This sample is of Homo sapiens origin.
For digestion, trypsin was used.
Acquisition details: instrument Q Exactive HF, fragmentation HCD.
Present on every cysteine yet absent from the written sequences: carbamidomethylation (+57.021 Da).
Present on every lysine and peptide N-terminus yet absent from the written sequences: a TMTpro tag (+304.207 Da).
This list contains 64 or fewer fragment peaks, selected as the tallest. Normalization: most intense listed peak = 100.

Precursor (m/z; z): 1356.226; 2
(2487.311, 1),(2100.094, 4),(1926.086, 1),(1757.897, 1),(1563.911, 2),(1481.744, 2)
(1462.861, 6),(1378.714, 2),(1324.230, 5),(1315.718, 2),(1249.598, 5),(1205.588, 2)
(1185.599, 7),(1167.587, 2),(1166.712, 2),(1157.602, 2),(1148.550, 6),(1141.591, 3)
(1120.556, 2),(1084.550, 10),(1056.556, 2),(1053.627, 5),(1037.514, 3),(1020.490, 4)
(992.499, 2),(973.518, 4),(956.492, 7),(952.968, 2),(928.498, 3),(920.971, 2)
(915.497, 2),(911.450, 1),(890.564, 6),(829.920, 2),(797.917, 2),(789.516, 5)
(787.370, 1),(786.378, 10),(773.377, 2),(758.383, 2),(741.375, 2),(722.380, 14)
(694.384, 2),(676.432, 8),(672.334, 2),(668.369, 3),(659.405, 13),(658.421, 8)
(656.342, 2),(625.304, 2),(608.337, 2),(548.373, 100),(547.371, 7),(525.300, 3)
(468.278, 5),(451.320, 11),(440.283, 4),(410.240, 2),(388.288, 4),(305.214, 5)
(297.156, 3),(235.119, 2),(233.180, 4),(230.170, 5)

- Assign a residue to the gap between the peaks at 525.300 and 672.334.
  Here the gap is 147.034, a match for methionine (M) with oxidation with its residue mass of 147.035.

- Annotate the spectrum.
  451.320 → y1
548.373 → y2
676.432 → y3
789.516 → y4
890.564 → y5
1053.627 → y6
1166.712 → y7
1462.861 → y10
1563.911 → y11
1926.086 → y14
468.278 → b1
525.300 → b2
672.334 → b3
786.378 → b4
1020.490 → b6
1148.550 → b7
1249.598 → b8
773.377 → b11++
829.920 → b12++
911.450 → b13++
658.421 → y3-H2O
659.405 → y3-NH3
608.337 → b3-CH4SO
722.380 → b4-CH4SO
956.492 → b6-CH4SO
1084.550 → b7-CH4SO
1185.599 → b8-CH4SO
1481.744 → b11-CH4SO
1757.897 → b13-CH4SO
952.968 → b14-H2O++
2100.094 → b16-CH4SO
440.283 → a1
758.383 → a4
992.499 → a6
1120.556 → a7
1324.230 → parent-CH4SO++
235.119 → internal-PH
297.156 → internal-PAQ
410.240 → internal-PAQL
305.214 → intact tag

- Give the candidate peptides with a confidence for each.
  1) YGM(ox)NPHQTPAQLYTLQPK - 99%

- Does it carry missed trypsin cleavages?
  Missed sites: 0.